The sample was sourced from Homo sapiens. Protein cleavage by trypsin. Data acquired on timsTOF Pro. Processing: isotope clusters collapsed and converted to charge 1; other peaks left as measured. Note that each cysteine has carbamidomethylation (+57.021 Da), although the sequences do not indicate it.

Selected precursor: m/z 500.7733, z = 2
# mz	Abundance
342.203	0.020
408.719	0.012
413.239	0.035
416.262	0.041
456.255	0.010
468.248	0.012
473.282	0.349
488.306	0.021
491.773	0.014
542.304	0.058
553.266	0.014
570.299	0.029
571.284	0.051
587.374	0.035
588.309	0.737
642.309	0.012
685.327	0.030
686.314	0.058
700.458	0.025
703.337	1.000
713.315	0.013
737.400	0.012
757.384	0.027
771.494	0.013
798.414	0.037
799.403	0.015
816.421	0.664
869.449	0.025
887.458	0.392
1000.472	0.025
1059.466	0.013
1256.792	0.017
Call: LALDN(+0.98)GGLAR
ID confidence: 99%
Modifications: deamidation on N5
Formula: C42H73N13O15
Monoisotopic mass: 999.5349 Da
Error: -2.9 ppm
Backbone bonds with an ion: 7 of 9
Measured neutral mass: 999.532 Da
Order taken from the database: L8-R10
Matched peaks: 408.719 y8++, 413.239 b4, 416.262 y4, 456.255 y5-NH3, 473.282 y5, 491.773 precursor-H2O++, 571.284 y6-NH3, 588.309 y6, 642.309 b7, 685.327 y7-H2O, 686.314 y7-NH3, 703.337 y7, 798.414 y8-H2O, 816.421 y8, 869.449 y9-H2O, 887.458 y9